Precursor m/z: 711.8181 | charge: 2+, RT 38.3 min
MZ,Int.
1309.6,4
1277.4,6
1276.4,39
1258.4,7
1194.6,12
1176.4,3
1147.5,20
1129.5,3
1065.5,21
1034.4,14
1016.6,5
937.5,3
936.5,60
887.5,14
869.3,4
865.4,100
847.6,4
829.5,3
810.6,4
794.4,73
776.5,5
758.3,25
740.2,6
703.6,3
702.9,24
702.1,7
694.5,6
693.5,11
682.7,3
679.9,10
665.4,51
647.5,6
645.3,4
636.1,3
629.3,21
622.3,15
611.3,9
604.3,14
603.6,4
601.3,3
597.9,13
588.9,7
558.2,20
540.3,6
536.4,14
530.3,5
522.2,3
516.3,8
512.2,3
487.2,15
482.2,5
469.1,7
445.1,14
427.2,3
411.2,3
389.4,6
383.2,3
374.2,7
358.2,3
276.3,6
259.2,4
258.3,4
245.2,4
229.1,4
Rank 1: IDEEAAEEM[Oxidation]IEK
Chance of being right: 99%
Close rivals: n/a
Elemental formula: C58H95N13O26S; Calculated mass: 1421.6232 Da; Matched intensity: 77%; Backbone bonds with an ion: 11 of 11; Observed mass: 1421.622 Da; Order not fixed by the main ion series: none
Identified fragments:
y7+ 865.4
y6+ 794.4
y8+ 936.5
y5+ 665.4
b11+ 1276.4
b7+ 758.3
prec-H2O++ 702.9
b6+ 629.3
y9+ 1065.5
b5+ 558.2
b10+ 1147.5
b4+ 487.2
b8+ 887.5
y4+ 536.4
b9+ 1034.4
y10++ 597.9
y10+ 1194.6
b6-H2O+ 611.3
y3+ 389.4
y2+ 276.3
b5-H2O+ 540.3
b11+ isotope 1277.4
a5+ 530.3
y6-H2O+ 776.5
b9-H2O+ 1016.6
b2+ 229.1
y2-NH3+ 259.2
b8-H2O+ 869.3
y11+ 1309.6
a6+ 601.3
b10-H2O+ 1129.5
y8+ isotope 937.5
b3+ 358.2

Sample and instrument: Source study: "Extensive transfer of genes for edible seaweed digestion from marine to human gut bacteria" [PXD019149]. The sample under study is from Bacteroides thetaiotaomicron. Conditions of this sample: strain: 3731. The proteins underwent trypsin digestion. Tandem mass spectra were obtained on LTQ Orbitrap Classic by means of CID fragmentation. Fragment masses are of low resolution, good to about 0.5 m/z.